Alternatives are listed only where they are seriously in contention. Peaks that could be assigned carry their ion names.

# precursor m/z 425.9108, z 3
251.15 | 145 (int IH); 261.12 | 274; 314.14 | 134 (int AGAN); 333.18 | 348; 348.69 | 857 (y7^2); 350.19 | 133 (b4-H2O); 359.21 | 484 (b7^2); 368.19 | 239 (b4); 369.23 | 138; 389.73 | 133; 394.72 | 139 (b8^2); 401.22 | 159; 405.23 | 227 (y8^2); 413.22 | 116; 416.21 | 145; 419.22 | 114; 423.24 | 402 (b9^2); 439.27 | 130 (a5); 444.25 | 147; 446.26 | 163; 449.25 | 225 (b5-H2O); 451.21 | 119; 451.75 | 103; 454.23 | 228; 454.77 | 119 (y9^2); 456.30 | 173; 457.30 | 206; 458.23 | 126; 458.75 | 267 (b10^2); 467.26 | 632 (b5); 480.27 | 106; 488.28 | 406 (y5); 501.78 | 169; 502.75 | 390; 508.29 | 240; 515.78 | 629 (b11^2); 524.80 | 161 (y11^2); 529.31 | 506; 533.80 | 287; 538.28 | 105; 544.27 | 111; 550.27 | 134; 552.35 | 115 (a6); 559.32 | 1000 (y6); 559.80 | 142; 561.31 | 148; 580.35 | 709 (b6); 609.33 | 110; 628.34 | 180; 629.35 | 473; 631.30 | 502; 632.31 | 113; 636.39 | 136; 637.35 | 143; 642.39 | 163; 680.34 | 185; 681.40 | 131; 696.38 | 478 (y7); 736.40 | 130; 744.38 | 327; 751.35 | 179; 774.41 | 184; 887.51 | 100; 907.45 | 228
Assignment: QVGT[Dehydrated]VIHAGANVK (confidence 85%)
Modifications: dehydration on T4
Monoisotopic mass: 1274.7095 Da
Error: +0.8 ppm
Matched intensity: 48%
Neutral mass: 1274.711 Da
Order not shown by the fragments: Q1-V2, G3-T4, V12-K13

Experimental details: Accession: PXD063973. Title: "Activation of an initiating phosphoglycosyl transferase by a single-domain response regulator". Organism of origin: Myxococcus xanthus DK 1622. Sample details: strain: DK1622 background; material: cells. Proteins were digested with trypsin. Setup: Orbitrap Exploris 480, HCD.